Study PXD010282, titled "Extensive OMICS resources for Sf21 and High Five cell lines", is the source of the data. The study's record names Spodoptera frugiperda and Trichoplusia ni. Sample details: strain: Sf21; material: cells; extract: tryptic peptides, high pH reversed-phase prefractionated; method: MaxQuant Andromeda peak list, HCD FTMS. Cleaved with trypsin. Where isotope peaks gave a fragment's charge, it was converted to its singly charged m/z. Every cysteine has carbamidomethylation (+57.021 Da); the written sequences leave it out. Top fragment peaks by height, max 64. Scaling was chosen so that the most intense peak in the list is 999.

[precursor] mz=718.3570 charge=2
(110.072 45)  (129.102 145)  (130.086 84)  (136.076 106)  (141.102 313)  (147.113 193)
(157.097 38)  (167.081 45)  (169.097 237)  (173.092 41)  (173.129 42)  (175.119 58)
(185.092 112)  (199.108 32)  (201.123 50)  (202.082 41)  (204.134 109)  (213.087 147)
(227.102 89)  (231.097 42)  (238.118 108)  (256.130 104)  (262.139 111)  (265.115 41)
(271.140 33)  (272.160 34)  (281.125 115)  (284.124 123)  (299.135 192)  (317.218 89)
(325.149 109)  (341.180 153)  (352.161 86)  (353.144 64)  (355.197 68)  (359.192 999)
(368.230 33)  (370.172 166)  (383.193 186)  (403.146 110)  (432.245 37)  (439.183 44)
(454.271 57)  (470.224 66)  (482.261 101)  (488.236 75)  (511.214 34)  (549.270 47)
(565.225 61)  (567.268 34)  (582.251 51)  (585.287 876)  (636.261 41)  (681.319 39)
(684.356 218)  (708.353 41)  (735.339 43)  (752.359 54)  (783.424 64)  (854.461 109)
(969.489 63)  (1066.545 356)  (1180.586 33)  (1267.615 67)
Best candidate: APSNPDAVVPEPDK
Match probability: 99%
Other possibilities: nothing close
Calculated mass: 1434.6991 Da
Mass error: +0.3 ppm
Protein match: General transcription factor IIF subunit 2 (LOC118273001, A0A9R0D9X4)
Protein positions: 101-114
Species: Spodoptera frugiperda
Residues whose order the peaks leave open: A1-P2
Matched peaks: 147.113 -> y1+ +K | 262.139 -> y2+ +D | 359.192 -> y3+ +P | 488.236 -> y4+ +E | 585.287 -> y5+ +P | 684.356 -> y6+ +V | 783.424 -> y7+ +V | 854.461 -> y8+ +A | 969.489 -> y9+ +D | 1066.545 -> y10+ +P | 1180.586 -> y11+ +N | 1267.615 -> y12+ +S | 169.097 -> b2+ +AP | 256.130 -> b3+ +S | 370.172 -> b4+ +N | 582.251 -> b6+ +PD | 752.359 -> b8+ +AV | 129.102 -> y1-H2O+ | 130.086 -> y1-NH3+ | 341.180 -> y3-H2O+ | 470.224 -> y4-H2O+ | 238.118 -> b3-H2O+ | 352.161 -> b4-H2O+ | 353.144 -> b4-NH3+ | 565.225 -> b6-NH3+ | 636.261 -> b7-NH3+ | 141.102 -> a2+ | 157.097 -> int PS-CO | 167.081 -> int PS-H2O | 185.092 -> int PS | 199.108 -> int PE-CO | 202.082 -> int SN | 213.087 -> int PD | 227.102 -> int PE | 281.125 -> int PSN-H2O | 284.124 -> int PDA | 299.135 -> int PSN | 383.193 -> int PDAV | 439.183 -> int PEPD | 482.261 -> int PDAVV | 511.214 -> int PSNPD